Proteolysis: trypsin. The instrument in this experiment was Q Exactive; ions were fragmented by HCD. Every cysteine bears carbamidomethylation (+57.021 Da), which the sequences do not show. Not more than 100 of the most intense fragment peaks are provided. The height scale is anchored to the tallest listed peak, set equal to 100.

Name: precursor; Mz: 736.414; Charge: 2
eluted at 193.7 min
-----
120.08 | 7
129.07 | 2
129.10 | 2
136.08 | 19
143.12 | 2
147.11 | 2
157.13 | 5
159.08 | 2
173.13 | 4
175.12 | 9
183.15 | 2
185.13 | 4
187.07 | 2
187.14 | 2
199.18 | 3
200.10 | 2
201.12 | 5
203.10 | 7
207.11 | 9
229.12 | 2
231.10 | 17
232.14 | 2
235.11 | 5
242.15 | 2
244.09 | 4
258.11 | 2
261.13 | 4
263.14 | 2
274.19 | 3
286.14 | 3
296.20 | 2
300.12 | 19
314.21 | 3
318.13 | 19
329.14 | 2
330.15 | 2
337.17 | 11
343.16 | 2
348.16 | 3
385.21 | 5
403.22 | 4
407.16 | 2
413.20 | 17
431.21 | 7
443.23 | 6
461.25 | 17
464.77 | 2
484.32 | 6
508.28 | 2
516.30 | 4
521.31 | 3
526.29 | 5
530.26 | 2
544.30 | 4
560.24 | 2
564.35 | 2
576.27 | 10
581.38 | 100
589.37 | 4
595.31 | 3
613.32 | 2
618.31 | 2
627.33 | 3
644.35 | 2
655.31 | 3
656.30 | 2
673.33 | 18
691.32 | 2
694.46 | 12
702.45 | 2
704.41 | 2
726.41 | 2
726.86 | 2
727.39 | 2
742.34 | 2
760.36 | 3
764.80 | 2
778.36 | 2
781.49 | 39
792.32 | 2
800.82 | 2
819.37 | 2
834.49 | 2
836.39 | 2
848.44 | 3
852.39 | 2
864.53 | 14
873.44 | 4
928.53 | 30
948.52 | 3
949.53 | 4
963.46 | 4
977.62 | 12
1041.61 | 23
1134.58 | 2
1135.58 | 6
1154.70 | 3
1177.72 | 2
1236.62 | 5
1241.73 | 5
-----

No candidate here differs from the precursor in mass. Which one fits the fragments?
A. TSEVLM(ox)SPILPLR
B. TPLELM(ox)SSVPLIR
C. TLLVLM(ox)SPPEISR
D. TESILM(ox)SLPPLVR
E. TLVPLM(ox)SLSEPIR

D, sequence TESILM(ox)SLPPLVR. b and y ions matched in the spectrum: 3 for A, 2 for B, 1 for C, 17 for D and 2 for E.

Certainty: very high, 99%
Peak annotations: 581.38 y5, 781.49 y7, 928.53 y8, 1041.61 y9, 318.13 b3, 300.12 b3-H2O, 673.33 b6-H2O, 461.25 int. SILM(ox), 231.10 b2, 413.20 b4-H2O, 864.53 y8-CH4SO, 977.62 y9-CH4SO, 694.46 y6, 175.12 y1, 203.10 a2, 431.21 b4, 484.32 y4, 201.12 int. SI, 526.29 b5-H2O, 1241.73 y11, 261.13 int. LM(ox), 403.22 a4, 173.13 int. SI-CO, 516.30 a5, 873.44 b8-H2O, 544.30 b5, 521.31 y9^2+, 348.16 int. LM(ox)S, 314.21 int. SIL, 1154.70 y10, 760.36 b7-H2O, 274.19 y2, 627.33 b6-CH4SO, 778.36 b7, 564.35 y5-NH3, 704.41 parent-CH4SO^2+, 330.15 int. LM(ox)S-H2O, 296.20 int. SIL-H2O, 464.77 y8^2+